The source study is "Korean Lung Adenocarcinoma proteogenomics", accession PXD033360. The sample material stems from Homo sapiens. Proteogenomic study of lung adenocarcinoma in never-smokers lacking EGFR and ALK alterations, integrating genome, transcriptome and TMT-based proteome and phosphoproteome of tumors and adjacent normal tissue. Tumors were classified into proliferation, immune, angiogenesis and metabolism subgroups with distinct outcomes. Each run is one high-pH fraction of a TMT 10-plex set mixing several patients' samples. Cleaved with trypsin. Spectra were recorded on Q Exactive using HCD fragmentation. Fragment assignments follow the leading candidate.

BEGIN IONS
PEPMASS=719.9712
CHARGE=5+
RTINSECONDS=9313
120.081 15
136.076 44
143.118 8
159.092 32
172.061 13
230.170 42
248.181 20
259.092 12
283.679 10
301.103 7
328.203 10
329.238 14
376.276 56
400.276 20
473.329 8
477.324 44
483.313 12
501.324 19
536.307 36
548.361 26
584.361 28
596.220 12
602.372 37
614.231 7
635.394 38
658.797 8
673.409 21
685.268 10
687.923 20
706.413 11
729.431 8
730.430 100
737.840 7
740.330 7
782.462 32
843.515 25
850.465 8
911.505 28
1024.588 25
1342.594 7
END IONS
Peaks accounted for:
| m/z | ion |
|---|---|
| 730.43 | b6 |
| 376.28 | y1 |
| 477.32 | y2 |
| 136.08 | immonium Y |
| 230.17 | intact tag |
| 635.39 | y4 |
| 602.37 | b4 |
| 782.46 | y5 |
| 159.09 | immonium W |
| 911.51 | y6 |
| 584.36 | b4-H2O |
| 548.36 | y3 |
| 843.52 | b7 |
| 1024.59 | y7 |
| 673.41 | b5 |
| 400.28 | b2 |
| 501.32 | b3 |
| 120.08 | immonium F |
| 329.24 | b1 |
| 483.31 | b3-H2O |
| 473.33 | a3 |
Candidate: (+229.16)-VATTAGLYGSNLM(+15.99)EHTEIDHWLEFSATK(+229.16)
Reliability: 0.98
Elemental formula: C155[13C]8H249N37[15N]2O50S; Backbone bonds with an ion: 14 of 27; Protein's organism: Homo sapiens; Neutral mass: 3594.820 Da; Order not fixed by the main ion series: Y8-W21